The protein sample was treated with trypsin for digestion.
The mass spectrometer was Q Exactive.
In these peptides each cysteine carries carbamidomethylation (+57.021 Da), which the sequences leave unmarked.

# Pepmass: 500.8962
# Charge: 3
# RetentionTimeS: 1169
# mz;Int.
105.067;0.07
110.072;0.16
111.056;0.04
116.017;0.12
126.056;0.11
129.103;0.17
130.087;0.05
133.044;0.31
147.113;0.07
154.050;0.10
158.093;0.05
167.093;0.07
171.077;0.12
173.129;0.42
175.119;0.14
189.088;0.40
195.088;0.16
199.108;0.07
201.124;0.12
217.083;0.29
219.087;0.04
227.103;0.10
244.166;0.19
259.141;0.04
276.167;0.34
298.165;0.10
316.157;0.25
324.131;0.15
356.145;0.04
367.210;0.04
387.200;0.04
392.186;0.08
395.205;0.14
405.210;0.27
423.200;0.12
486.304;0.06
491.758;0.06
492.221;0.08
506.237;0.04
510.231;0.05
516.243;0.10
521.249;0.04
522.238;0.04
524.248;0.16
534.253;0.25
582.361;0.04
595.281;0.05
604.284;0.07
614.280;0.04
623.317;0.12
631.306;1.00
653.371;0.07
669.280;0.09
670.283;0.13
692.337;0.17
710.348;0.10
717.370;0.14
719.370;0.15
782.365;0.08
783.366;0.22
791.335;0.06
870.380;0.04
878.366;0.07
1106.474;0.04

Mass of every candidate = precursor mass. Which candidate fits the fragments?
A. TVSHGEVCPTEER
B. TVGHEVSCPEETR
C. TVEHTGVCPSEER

Selected: B, TVGHEVSCPEETR. b and y ions matched in the spectrum: 9 for A, 15 for B and 2 for C.

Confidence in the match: confident, 99%
Identified fragments:
* 631.306 = y5
* 173.129 = a2
* 276.167 = y2
* 133.044 = immonium C(cam)
* 405.210 = y3
* 316.157 = y5++
* 534.253 = y4
* 692.337 = b7-H2O
* 110.072 = immonium H
* 524.248 = b5
* 195.088 = int GH
* 324.131 = int GHE
* 395.205 = b4
* 175.119 = y1
* 201.124 = b2
* 623.317 = b6
* 423.200 = int VGHE
* 516.243 = y4-H2O
* 227.103 = int PE
* 710.348 = b7
* 167.093 = int GH-CO
* 199.108 = int PE-CO
* 878.366 = y7
* 791.335 = y6
* 158.093 = y1-NH3
* 614.280 = y5-NH3
* 870.380 = b8
* 506.237 = b5-H2O
* 387.200 = y3-H2O
* 1106.474 = y9
* 356.145 = int PEE
* 367.210 = a4
* 259.141 = y2-NH3